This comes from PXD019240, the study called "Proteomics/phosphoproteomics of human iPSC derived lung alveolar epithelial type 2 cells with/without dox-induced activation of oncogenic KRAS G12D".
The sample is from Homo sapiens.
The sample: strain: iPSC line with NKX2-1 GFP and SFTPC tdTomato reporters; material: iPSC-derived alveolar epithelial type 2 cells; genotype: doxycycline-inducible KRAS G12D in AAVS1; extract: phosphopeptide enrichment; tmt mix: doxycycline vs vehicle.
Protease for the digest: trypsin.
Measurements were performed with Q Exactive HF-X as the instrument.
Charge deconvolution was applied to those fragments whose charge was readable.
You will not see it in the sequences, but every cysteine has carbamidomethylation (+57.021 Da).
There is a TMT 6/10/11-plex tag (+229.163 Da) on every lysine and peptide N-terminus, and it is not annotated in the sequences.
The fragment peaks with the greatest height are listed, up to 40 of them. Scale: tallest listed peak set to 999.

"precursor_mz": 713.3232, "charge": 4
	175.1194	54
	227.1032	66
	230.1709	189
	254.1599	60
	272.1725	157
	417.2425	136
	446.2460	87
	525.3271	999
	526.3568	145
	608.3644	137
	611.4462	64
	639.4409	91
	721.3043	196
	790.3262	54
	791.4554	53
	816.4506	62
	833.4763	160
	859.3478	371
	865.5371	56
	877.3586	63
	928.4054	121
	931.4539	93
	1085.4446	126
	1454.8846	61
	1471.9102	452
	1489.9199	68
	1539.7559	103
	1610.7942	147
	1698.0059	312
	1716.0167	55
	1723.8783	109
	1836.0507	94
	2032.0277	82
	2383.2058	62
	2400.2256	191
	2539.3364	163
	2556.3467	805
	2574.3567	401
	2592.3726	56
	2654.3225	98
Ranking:
- SECDS(ph)S(ph)PEPKALPQT(ph)PRPR [0.98]
Theoretical neutral mass: 2849.2627 Da | Error: +0.3 ppm | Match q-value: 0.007 | Protein match: Serine/arginine repetitive matrix protein 2 (SRRM2, Q9UQ35) | Organism: Homo sapiens | Measured neutral mass: 2849.264 Da | Stretches of unproven order: S1-E2, C3-D4, S5-L12, P13-T15, P16-R17
Peak annotations:
175.1194  y1
272.1725  y2
525.3271  y4
931.4539  y7
446.2460  b2
721.3043  b4
254.1599  y2-H2O
608.3644  y5-H3PO4
833.4763  y7-H3PO4
417.2425  y7-H3PO4(2+)
1471.9102  y11-H3PO4
1698.0059  y13-H3PO4
790.3262  b5-H3PO4
859.3478  b10-H2O(2+)
227.1032  internal PE
526.3568  internal PKA
639.4409  internal PKAL
865.5371  internal PEPKAL
230.1709  tag ion